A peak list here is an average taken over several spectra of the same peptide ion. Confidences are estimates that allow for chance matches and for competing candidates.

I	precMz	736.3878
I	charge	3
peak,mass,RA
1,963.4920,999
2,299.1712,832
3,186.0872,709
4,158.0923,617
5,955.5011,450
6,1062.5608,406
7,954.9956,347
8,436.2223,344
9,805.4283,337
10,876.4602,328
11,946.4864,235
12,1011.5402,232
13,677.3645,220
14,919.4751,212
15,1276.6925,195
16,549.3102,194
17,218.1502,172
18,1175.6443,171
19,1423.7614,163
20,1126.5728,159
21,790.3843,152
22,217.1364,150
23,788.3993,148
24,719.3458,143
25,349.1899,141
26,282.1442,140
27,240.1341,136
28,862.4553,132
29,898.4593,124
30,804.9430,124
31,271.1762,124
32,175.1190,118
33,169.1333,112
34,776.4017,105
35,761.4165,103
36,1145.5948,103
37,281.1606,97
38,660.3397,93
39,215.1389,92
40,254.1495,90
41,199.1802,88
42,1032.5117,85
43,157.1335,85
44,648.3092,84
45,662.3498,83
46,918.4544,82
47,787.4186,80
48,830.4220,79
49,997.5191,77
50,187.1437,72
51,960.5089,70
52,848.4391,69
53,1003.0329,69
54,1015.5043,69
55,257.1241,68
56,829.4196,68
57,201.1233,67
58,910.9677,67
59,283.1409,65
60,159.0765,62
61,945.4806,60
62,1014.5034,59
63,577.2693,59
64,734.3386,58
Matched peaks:
- y2, 218.15
- y3, 349.19
- y4, 436.22
- y5, 549.31
- y6, 677.36
- y7, 805.43
- y8, 876.46
- y9, 963.49
- y10, 1062.56
- y11, 1175.64
- y12, 1276.69
- y13, 1423.76
- y15^2, 804.94
- y16^2, 862.46
- y17^2, 919.48
- y18^2, 955.00
- y19^2, 1011.54
- b2, 186.09
- b3, 299.17
- b10, 1032.51
- b11, 1145.59
- y2-17, 201.12
- y6-17, 660.34
- y7-18, 787.42
- y7-17, 788.40
- y9-18, 945.48
- y17-17^2, 910.97
- y19-17^2, 1003.03
- b3-18, 281.16
- b3-17, 282.14
- b10-18, 1014.50
- a2, 158.09
- a3, 271.18
- internal SA, 159.08
- internal TL-28, 187.14
- internal TL, 215.14
- internal QQ, 257.12
- y18^2+i, 955.50
- b10-18+i, 1015.50
Candidates, best first:
1. NALANN[+0.9840]GKFTLVSAQQLSMAK (0.98)
PTMs: deamidation on N6
Elemental formula: C95H159N27O31S
Explained intensity: 77%
Bond coverage: 17 of 20
Species: Escherichia coli
Order taken from the database: N1-A2, G7-K8, A20-K21

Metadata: Derived from Escherichia coli. For these spectra the fragmentation method was HCD.